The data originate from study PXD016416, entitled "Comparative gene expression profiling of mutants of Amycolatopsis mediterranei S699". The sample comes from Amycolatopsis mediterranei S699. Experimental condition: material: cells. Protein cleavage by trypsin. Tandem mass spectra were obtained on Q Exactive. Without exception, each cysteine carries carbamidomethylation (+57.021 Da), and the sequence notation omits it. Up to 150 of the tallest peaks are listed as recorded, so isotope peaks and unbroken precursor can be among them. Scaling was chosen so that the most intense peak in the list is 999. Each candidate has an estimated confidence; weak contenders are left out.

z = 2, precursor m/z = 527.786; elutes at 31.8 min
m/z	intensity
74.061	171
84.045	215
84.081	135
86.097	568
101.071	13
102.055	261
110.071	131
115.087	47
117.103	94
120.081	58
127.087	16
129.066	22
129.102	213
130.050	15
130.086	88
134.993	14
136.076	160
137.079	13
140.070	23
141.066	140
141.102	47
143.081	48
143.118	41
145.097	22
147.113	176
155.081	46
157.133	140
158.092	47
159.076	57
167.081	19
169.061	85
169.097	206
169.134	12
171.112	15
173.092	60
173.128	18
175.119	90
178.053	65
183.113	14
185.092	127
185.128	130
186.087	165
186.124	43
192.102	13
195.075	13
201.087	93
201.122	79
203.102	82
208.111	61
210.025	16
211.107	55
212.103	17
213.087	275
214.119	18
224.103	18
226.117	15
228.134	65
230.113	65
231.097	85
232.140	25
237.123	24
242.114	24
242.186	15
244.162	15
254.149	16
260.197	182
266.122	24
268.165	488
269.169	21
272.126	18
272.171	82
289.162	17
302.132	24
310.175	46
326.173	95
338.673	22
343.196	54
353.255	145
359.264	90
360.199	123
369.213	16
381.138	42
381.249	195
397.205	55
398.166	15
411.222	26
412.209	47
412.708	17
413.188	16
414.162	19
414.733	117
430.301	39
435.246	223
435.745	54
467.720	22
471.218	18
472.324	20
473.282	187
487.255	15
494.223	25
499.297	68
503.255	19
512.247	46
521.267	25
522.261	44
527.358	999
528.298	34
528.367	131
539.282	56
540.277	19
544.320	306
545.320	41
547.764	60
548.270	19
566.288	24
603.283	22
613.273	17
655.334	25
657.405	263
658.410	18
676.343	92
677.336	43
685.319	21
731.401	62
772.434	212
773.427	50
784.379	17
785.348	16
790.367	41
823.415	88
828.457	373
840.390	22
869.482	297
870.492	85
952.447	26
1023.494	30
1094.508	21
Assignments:
175.119: y1
289.162: y2
360.199: y3
473.282: y4
544.320: y5
657.405: y6
772.434: y7
869.482: y8
435.246: y8(2+)
186.087: b2
398.166: b4
169.061: b2-17
381.138: b4-17
494.223: b5-17
158.092: a2
326.173: internal PDL
397.205: internal PDLA
86.097: imm(L/I)
435.745: y8(2+) 13C
545.320: y5 13C
658.410: y6 13C
870.492: y8 13C
Rank 1: ANPDLALANR [99%]
Mods: none
Formula: C44H75N15O15
Calculated monoisotopic mass: 1053.5567 Da
Intensity explained: 26%
Bond coverage: 8 of 9
Source protein: Integral membrane protein (RAM_45910, A0A9R0P7H3)
Protein's organism: Amycolatopsis mediterranei
Order taken from the database: A1-N2